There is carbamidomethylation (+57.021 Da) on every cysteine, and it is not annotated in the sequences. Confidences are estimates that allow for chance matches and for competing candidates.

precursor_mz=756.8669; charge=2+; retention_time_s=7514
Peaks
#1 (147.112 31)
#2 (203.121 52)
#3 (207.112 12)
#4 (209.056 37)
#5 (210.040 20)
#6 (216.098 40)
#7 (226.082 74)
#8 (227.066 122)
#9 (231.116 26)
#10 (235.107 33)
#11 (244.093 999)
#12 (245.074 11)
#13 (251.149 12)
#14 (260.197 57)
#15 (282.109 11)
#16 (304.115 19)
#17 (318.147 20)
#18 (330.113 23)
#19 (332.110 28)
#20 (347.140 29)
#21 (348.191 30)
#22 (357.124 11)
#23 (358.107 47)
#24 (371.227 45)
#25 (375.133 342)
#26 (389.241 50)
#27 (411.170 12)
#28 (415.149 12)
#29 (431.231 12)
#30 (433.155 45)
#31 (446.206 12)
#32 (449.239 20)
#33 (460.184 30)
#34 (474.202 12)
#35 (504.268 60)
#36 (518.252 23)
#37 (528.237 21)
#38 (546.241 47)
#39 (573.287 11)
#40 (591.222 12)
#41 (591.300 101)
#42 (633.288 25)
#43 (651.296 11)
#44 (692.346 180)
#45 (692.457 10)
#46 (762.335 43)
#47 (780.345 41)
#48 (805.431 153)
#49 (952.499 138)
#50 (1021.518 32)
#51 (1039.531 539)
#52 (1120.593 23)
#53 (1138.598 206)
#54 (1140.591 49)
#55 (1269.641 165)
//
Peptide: DQMVSFLTSDEIK
P(correct): 0.99
Elemental formula: C65H105N15O24S | Theoretical neutral mass: 1511.7178 Da | Precursor error: +1.0 ppm | Cleavages seen: 11 of 12 | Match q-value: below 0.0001 | Species: Bdellovibrio bacteriovorus | Precursor neutral mass: 1511.719 Da
Peak annotations:
147.112: y1
203.121: int(MV-CO)
207.112: int(SF-CO)
216.098: a2
226.082: b2-H2O
227.066: b2-NH3
231.116: int(MV)
235.107: int(SF)
244.093: b2
260.197: y2
304.115: int(TSD)
318.147: int(MVS)
332.110: int(SDE)
347.140: a3
348.191: int(SFL)
357.124: b3-H2O
358.107: b3-NH3
371.227: y3-H2O
375.133: b3
389.241: y3
433.155: int(TSDE)
446.206: a4
449.239: int(SFLT)
474.202: b4
504.268: y4
573.287: y5-H2O
591.300: y5
692.346: y6
805.431: y7
952.499: y8
1021.518: y9-H2O
1039.531: y9
1120.593: y10-H2O
1138.598: y10
1269.641: y11

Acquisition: Sample details: organism: Bdellovibrio bacteriovorus; material: cells; extract: whole cell extract; method: Q Exactive, HCD, 120 min gradient. Peptides were generated by digestion with trypsin. The technique used to fragment the peptides was HCD.